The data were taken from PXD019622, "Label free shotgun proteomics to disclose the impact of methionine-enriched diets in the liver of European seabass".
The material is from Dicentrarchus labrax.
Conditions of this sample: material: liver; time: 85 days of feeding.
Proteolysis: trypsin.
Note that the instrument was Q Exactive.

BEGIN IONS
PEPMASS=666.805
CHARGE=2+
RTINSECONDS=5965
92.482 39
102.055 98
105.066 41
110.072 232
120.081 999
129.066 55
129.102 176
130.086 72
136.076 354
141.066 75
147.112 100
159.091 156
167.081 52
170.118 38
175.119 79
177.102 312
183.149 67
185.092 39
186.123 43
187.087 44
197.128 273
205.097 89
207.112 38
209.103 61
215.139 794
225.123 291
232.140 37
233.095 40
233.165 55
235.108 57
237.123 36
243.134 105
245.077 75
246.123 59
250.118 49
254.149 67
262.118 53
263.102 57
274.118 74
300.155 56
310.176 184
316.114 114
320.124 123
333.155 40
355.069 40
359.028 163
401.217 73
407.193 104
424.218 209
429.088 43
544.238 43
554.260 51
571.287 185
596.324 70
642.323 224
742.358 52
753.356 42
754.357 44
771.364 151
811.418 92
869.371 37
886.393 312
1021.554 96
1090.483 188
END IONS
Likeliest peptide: ELGFDEAFNYK 0.90
Modified residues: none | Elemental formula: C62H85N13O20 | Calculated mass: 1331.6034 Da | Backbone bonds with an ion: 9 of 10
Marked peaks:
120.081,immonium F
215.139,a2
136.076,immonium Y
177.102,int(GF-CO)
886.393,y7
225.123,b2-H2O
642.323,y5
424.218,y3
1090.483,y9
571.287,y4
310.176,y2
129.102,y1-H2O
771.364,y6
320.124,int(GFD)
316.114,int(DEA)
243.134,b2
407.193,y3-NH3
147.112,y1
102.055,a1
205.097,int(GF)
245.077,int(DE)
130.086,y1-NH3
235.108,int(FD-CO)
263.102,int(FD)
300.155,b3
262.118,int(FN)
554.260,y4-NH3
544.238,b5-H2O
753.356,y6-H2O
333.155,int(AFN)
869.371,y7-NH3